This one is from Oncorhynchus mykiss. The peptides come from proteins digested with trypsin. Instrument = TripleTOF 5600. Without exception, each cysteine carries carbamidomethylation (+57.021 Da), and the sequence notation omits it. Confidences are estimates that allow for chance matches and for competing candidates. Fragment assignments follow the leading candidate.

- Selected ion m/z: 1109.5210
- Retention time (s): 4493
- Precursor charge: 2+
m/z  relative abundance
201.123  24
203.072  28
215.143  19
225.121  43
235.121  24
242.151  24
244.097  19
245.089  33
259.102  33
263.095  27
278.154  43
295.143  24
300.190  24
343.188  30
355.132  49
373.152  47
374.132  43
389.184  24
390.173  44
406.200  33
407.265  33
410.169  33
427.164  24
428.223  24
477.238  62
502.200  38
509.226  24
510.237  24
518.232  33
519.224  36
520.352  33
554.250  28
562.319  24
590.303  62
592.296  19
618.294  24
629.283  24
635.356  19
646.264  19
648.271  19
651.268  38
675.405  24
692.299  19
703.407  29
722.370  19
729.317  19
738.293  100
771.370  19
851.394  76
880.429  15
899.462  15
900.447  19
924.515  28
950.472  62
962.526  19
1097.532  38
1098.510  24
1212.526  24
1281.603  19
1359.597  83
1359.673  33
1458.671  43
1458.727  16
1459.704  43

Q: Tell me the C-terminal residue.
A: K, that is, lysine.

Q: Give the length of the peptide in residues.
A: Residues: 18.

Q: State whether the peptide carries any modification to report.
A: No, nothing to report.

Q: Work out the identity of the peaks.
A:
  278.154 y2+ +MK
  651.268 y5+ +DEE
  738.293 y6+ +S
  851.394 y7+ +L
  1097.532 y9+ +FV
  1212.526 y10+ +D
  1359.597 y11+ +F
  1458.671 y12+ +V
  242.151 b2+ +IQ
  389.184 y3-H2O+
  390.173 y3-NH3+
  518.232 y4-H2O+
  225.121 b2-NH3+
  300.190 int. VLS
  410.169 int. FDF
  519.224 int. QENF

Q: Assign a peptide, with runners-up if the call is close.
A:
* IQENFQVFDFVLSDEEMK (prob. 99%)

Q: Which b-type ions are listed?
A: b2.